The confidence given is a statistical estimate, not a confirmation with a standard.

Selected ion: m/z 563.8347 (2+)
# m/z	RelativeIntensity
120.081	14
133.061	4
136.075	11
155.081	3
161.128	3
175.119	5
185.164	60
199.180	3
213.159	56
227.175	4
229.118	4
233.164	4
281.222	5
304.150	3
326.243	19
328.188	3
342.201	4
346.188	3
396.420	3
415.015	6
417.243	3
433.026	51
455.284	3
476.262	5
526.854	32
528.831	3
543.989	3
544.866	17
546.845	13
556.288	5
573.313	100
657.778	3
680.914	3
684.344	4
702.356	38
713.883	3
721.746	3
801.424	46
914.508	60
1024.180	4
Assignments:
175.119	y(1) +R
476.262	y(4) +GPF
573.313	y(5) +P
702.356	y(6) +E
801.424	y(7) +V
914.508	y(8) +L
213.159	b(2) +VL
326.243	b(3) +L
556.288	y(5)-NH3
684.344	y(6)-H2O
185.164	a(2)
155.081	internal PG
199.180	internal LL-CO
227.175	internal LL
229.118	internal VE
342.201	internal LVE
455.284	internal LLVE
120.081	imm. F
Proposed peptide: VLLVEPGPFR
Estimated probability: 99%
Also possible: nothing close
Chemical formula: C54H87N13O13 | Calculated monoisotopic mass: 1125.6546 Da | Precursor mass error: +0.2 ppm | Bond coverage: 6 of 9 | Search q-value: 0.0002 | From protein: Short-chain dehydrogenase/reductase (THSYN_25430, A0A2K8UED4) | Protein positions: 178-187 | Species: Candidatus Thiodictyon | Order not fixed by the main ion series: V1-L2, G7-F9

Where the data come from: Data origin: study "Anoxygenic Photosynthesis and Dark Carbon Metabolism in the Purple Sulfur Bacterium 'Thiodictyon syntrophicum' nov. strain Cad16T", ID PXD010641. Organism(s): Candidatus Thiodictyon syntrophicum str. Cad16. Conditions of this sample: strain: Cad16T; genome: GCA_002813775.1; material: cells from in situ dialysis bag culture; medium: autotrophic Pfennig's medium II; setting: Lake Cadagno chemocline, in situ. The proteins underwent trypsin digestion. Peptides were fragmented with HCD and the spectra were recorded on Q Exactive.